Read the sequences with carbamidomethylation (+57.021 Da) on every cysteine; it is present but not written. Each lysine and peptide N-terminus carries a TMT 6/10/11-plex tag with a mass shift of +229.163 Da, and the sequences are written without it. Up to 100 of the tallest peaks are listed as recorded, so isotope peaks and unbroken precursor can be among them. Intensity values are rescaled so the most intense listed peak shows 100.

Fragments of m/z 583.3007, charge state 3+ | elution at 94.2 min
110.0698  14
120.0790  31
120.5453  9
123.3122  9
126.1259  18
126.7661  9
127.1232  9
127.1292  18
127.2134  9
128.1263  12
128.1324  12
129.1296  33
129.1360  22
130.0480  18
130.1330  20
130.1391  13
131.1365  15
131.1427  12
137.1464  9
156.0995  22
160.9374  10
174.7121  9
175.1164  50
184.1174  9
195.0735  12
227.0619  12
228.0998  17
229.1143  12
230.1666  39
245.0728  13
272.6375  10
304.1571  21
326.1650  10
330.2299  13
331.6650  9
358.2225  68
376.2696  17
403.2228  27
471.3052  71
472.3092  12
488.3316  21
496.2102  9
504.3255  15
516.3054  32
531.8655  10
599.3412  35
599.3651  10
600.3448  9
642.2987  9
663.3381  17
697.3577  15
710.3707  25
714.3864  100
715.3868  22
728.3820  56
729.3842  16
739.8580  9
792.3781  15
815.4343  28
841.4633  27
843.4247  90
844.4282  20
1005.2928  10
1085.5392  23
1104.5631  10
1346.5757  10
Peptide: QLQDELEM(ox)LVER
Est. probability: 99%
Molecular formula: C71[13C]4H127N18[15N]O26S
Mass error: -12.7 ppm
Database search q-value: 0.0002
Protein's organism: Mus musculus
Order not fixed by the main ion series: none
Peaks accounted for: {"175.1164": "y1", "304.1571": "y2", "403.2228": "y3", "516.3054": "y4", "663.3381": "y5", "792.3781": "y6", "358.2225": "b1", "471.3052": "b2", "599.3651": "b3", "714.3864": "b4", "843.4247": "b5", "1085.5392": "b7", "599.3412": "y5-64", "728.3820": "y6-64", "841.4633": "y7-64", "697.3577": "b4-17", "330.2299": "a1", "815.4343": "a5", "227.0619": "int(DE-18)", "229.1143": "int(VE)", "245.0728": "int(DE)", "230.1666": "tag ion", "126.1259": "reporter ion", "127.1232": "reporter ion", "127.1292": "reporter ion", "128.1263": "reporter ion", "128.1324": "reporter ion", "129.1296": "reporter ion", "129.1360": "reporter ion", "130.1330": "reporter ion", "130.1391": "reporter ion", "131.1365": "reporter ion", "131.1427": "reporter ion", "472.3092": "b2+i", "600.3448": "y5-64+i", "715.3868": "b4+i", "729.3842": "y6-64+i", "844.4282": "b5+i"}

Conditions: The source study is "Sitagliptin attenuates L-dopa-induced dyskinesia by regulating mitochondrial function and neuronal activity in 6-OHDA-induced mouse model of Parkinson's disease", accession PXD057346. The sample derives from Mus musculus. Experimental condition: run type: fraction series; material: striatum; mixed conditions: vehicle + L-dopa and sitagliptin + L-dopa; fraction: fraction 05. Enzyme used for proteolysis: trypsin. Setup: Orbitrap Exploris 240, HCD.